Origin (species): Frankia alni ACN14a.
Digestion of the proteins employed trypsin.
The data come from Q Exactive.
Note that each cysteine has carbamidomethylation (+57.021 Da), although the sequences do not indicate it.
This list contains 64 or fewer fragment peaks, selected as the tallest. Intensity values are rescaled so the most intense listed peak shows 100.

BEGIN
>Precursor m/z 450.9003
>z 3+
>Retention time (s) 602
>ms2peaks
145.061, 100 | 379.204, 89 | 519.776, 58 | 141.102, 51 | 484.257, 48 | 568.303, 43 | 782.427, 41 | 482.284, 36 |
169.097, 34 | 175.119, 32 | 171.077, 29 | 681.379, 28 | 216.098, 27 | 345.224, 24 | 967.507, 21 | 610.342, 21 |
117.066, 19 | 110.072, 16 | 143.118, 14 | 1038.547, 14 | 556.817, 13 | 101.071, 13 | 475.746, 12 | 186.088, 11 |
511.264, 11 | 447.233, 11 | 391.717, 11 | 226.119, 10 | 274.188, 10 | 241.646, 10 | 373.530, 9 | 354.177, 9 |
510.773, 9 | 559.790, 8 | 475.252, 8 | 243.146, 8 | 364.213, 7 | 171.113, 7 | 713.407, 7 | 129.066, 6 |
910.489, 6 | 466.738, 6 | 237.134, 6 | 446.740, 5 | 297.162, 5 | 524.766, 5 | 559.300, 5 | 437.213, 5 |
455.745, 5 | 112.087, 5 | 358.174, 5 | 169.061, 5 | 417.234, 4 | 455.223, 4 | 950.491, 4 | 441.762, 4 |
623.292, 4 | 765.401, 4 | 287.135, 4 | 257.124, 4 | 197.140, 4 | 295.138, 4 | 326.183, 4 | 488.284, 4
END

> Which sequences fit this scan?
SGAPAGQTAQHAVR
Certainty: 99%

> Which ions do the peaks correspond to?
175.12 y1 | 274.19 y2 | 345.22 y3 | 482.28 y4 | 241.65 y4^2 | 610.34 y5 | 681.38 y6 | 782.43 y7 | 391.72 y7^2 | 910.49 y8 | 455.75 y8^2 | 967.51 y9 | 484.26 y9^2 | 1038.55 y10 | 519.78 y10^2 | 568.30 y11^2 | 379.20 y11^3 | 145.06 b2 | 216.10 b3 | 297.16 y5-NH3^2 | 765.40 y7-NH3 | 446.74 y8-H2O^2 | 447.23 y8-NH3^2 | 475.25 y9-H2O^2 | 475.75 y9-NH3^2 | 510.77 y10-H2O^2 | 511.26 y10-NH3^2 | 559.30 y11-H2O^2 | 559.79 y11-NH3^2 | 295.14 b4-H2O | 117.07 a2 | 129.07 int. GA | 141.10 int. AP-CO | 143.12 int. AV-CO | 169.10 int. AP | 171.11 int. AV | 186.09 int. GQ | 226.12 int. GAP | 257.12 int. AGQ | 287.14 int. GQT | 354.18 int. PAGQ | 358.17 int. AGQT | 455.22 int. PAGQT | 101.07 imm(Q) | 110.07 imm(H) | 112.09 imm(R-NH3)